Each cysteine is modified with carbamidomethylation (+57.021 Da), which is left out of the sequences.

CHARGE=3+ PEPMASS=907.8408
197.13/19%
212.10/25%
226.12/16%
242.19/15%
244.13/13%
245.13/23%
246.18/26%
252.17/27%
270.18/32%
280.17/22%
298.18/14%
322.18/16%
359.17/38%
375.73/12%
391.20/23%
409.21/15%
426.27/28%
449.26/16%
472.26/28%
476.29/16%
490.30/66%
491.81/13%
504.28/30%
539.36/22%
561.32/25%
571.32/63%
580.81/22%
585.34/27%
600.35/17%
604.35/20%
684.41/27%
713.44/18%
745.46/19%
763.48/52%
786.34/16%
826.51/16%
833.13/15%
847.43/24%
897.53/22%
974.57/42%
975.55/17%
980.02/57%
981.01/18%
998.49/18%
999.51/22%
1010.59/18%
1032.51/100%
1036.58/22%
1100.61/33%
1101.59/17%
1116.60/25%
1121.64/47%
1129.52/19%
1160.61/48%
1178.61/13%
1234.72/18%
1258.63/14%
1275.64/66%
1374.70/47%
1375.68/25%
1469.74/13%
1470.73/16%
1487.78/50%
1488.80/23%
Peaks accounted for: 246.18 y2, 197.13 y3(2+), 490.30 y4, 604.35 y5, 847.43 y7, 1032.51 y9, 1160.61 y10, 580.81 y10(2+), 1275.64 y11, 1374.70 y12, 1487.78 y13, 980.02 y17(2+), 1036.58 y18(2+), 1100.61 y19(2+), 322.18 b3, 409.21 b4, 763.48 b7, 974.57 b9, 1121.64 b10, 561.32 b10(2+), 1234.72 b11, 1116.60 b20(2+), 391.20 b4-H2O, 504.28 b5-H2O, 745.46 b7-H2O, 212.10 int PN, 242.19 int IK, 244.13 int DK, 245.13 int PF, 280.17 int IPS-H2O, 298.18 int IPS, 359.17 int PNF, 426.27 int PSIK, 472.26 int LPNF, 585.34 int PNFIL, 684.41 int PNFILV
Proposed sequence: (pyro)-QIPSIKLPNFILVDKGQNENPFVK (99%)
Formula: C127H201N31O35; Monoisotopic mass: 2720.4901 Da; Error: +3.8 ppm; Matched intensity: 68%; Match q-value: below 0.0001; Source protein: VWFA domain-containing protein (DPMN_143807, A0A9D4JKC9); Location: 87-110; Organism: Dreissena polymorpha

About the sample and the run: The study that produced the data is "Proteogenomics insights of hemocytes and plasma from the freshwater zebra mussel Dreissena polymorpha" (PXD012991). Taxonomy: Dreissena polymorpha. The proteins underwent trypsin digestion. Which instrument? Q Exactive.